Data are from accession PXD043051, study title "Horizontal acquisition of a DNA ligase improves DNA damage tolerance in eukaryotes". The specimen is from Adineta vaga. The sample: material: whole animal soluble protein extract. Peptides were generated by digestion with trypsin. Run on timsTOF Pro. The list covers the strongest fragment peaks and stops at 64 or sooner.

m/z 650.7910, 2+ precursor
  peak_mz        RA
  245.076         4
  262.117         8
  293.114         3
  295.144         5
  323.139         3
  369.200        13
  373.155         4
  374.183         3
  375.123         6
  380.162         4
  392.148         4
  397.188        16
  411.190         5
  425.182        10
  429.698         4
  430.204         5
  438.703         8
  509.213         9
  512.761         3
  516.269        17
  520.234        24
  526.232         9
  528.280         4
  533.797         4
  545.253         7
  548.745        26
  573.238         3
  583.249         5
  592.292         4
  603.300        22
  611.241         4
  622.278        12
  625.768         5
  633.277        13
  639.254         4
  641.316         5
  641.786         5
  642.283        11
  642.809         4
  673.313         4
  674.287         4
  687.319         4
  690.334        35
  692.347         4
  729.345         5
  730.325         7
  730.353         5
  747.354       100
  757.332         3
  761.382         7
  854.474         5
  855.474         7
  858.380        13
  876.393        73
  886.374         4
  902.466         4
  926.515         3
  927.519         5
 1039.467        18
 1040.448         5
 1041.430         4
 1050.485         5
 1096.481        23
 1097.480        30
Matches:
- GFGYEGSSFH(cam)R: 75%
Measured neutral mass: 1299.567 Da
Peaks accounted for:
747.354: y6
876.393: y7
690.334: y5
1097.480: y9 iso1
548.745: y9++
520.234: y8++
1096.481: y9
603.300: y4
1039.467: y8
516.269: y3
397.188: a4
858.380: y7-H2O
369.200: y2
622.278: y10++
425.182: b4
438.703: y7++
262.117: b3
730.325: y6-NH3
641.786: precursor-H2O++
583.249: a6
729.345: y6-H2O
429.698: y7-H2O++
611.241: b6
293.114: int YE
374.183: y6++